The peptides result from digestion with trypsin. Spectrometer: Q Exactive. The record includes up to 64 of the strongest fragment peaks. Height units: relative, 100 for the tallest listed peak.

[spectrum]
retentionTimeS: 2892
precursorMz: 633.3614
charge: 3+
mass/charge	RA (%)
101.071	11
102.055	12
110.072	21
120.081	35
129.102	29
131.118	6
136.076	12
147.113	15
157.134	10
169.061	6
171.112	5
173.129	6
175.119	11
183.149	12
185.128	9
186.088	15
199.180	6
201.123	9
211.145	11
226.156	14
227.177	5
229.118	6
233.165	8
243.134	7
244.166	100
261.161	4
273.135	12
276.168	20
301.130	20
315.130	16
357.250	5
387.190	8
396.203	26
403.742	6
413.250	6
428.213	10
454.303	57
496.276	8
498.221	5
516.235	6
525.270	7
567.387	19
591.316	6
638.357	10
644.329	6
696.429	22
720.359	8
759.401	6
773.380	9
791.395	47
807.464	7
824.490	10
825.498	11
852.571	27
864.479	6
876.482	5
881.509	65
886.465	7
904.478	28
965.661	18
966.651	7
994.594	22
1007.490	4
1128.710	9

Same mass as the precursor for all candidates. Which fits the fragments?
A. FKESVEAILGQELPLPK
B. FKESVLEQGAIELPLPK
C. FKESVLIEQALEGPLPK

FKESVEAILGQELPLPK, choice A. Per candidate, the matched b and y ions number 16 for A, 9 for B and 8 for C.

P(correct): 99%
Labelled peaks:
101.071,imm Q
102.055,imm E
120.081,imm F
129.102,y1-H2O
147.113,y1
157.134,int AI-CO
171.112,int LG
183.149,int LP-CO
185.128,int AI
186.088,int GQ
199.180,int IL-CO
201.123,int VE-CO
211.145,int LP
226.156,y2-H2O
227.177,int IL
229.118,int VE
243.134,int EL
244.166,y2
276.168,b2
315.130,int GQE
357.250,y3
387.190,int SVEA
396.203,b7²⁺
403.742,y7-H2O²⁺
428.213,int LGQE
454.303,y4
567.387,y5
591.316,b5
696.429,y6
720.359,b6
773.380,b7-H2O
791.395,b7
807.464,y7-NH3
824.490,y7
864.479,y8-NH3
876.482,b16²⁺
881.509,y8
886.465,b8-H2O
904.478,b8
994.594,y9